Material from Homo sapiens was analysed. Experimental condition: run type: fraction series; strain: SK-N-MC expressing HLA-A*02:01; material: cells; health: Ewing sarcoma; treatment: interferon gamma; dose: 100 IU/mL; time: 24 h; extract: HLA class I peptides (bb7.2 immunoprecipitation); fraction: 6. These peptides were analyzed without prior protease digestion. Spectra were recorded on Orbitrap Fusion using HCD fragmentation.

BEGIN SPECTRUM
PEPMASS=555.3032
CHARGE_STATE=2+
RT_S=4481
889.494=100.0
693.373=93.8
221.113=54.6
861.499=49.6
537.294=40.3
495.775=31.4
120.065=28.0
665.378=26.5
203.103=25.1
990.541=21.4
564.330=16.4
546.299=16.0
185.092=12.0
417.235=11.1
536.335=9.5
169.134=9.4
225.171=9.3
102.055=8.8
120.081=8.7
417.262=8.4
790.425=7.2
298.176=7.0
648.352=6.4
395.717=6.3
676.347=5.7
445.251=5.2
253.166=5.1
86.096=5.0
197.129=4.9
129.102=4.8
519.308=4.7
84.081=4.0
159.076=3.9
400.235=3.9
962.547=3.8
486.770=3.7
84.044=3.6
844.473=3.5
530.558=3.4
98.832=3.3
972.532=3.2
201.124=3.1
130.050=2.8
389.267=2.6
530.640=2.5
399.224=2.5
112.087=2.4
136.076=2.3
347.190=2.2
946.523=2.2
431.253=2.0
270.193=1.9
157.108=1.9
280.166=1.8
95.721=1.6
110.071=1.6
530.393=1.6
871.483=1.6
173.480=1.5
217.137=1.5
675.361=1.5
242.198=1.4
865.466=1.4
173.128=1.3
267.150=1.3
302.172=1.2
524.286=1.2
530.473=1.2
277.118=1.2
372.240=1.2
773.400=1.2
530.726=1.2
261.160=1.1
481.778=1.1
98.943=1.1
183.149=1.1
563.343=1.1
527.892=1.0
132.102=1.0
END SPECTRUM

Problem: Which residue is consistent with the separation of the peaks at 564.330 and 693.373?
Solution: The gap equals 129.043 and corresponds to glutamate (E), which has a residue mass of 129.043.

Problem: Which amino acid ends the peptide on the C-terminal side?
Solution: The residue is threonine (T).

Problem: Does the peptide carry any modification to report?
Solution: No, there is none to report.

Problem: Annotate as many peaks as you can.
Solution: 120.065 (y(1) +T), 221.113 (y(2) +T), 417.235 (y(4) +PV), 270.193 (b(2) +RL), 417.262 (b(3) +F), 564.330 (b(4) +F), 693.373 (b(5) +E), 347.190 (b(5) 2+), 790.425 (b(6) +P), 395.717 (b(6) 2+), 889.494 (b(7) +V), 445.251 (b(7) 2+), 990.541 (b(8) +T), 495.775 (b(8) 2+), 102.055 (y(1)-H2O), 203.103 (y(2)-H2O), 302.172 (y(3)-H2O), 399.224 (y(4)-H2O), 253.166 (b(2)-NH3), 400.235 (b(3)-NH3), 675.361 (b(5)-H2O), 676.347 (b(5)-NH3), 773.400 (b(6)-NH3), 871.483 (b(7)-H2O), 972.532 (b(8)-H2O), 486.770 (b(8)-H2O 2+), 242.198 (a(2)), 389.267 (a(3)), 536.335 (a(4)), 665.378 (a(5)), 861.499 (a(7)), 962.547 (a(8)), 546.299 (parent-H2O 2+), 169.134 (PV-CO internal), 173.128 (VT-CO internal), 197.129 (PV internal), 201.124 (VT internal), 261.160 (LF internal), 277.118 (FE internal), 280.166 (PVT-H2O internal), 298.176 (PVT internal), 84.044 (imm(E-H2O)), 86.096 (imm(L/I)), 112.087 (imm(R-NH3)), 120.081 (imm(F))

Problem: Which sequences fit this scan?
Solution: RLFFEPVTT
Assignment confidence: 0.99
Alternatives: -

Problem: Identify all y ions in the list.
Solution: y1, y2 and y4.

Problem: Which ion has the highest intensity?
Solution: m/z 889.494 is labelled b(7), which refers to the first 7 residues (RLFFEPV), charge 1+.